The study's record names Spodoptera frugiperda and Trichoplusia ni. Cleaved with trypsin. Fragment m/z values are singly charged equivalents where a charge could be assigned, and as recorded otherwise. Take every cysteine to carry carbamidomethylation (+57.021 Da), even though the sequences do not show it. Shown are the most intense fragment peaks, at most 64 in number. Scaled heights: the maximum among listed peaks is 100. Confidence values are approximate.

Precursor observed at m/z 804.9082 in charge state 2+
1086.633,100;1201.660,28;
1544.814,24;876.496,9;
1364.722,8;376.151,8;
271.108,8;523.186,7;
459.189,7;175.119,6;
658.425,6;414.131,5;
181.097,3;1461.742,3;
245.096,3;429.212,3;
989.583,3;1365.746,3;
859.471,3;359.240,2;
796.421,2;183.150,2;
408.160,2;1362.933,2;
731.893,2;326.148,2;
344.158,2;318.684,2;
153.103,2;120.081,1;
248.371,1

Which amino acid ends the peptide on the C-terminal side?
R (arginine).

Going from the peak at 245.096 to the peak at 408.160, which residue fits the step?
That is a gap of 163.064, so it matches tyrosine (Y) (residue mass 163.063).

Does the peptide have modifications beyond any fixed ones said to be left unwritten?
Yes, the following: oxidation on M1 and dioxidation on W7.

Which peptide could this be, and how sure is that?
M[Oxidation]PYDPLW[Dioxidation]SVIAIR
Estimated probability: 0.85

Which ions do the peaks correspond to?
175.119 y1, 181.097 b2-CH4SO, 245.096 b2, 344.158 b3-CH4SO, 359.240 y3, 376.151 PYD internal, 408.160 b3, 429.212 PLW[Dioxidation] internal, 459.189 b4-CH4SO, 523.186 b4, 658.425 y6, 859.471 y7-NH3, 876.496 y7, 989.583 y8, 1086.633 y9, 1201.660 y10, 1364.722 y11

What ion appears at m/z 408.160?
The signal at m/z 408.160 corresponds to b3, namely the first 3 residues (MPY), charge 1+.

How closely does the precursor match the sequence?
Taking 804.9082 as the calculated m/z, the error equals +0.1 ppm.

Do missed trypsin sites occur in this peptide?
The peptide contains none.

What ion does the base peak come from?
That peak, m/z 1086.633, is y9: the last 9 residues (PLWSVIAIR), charge 1+.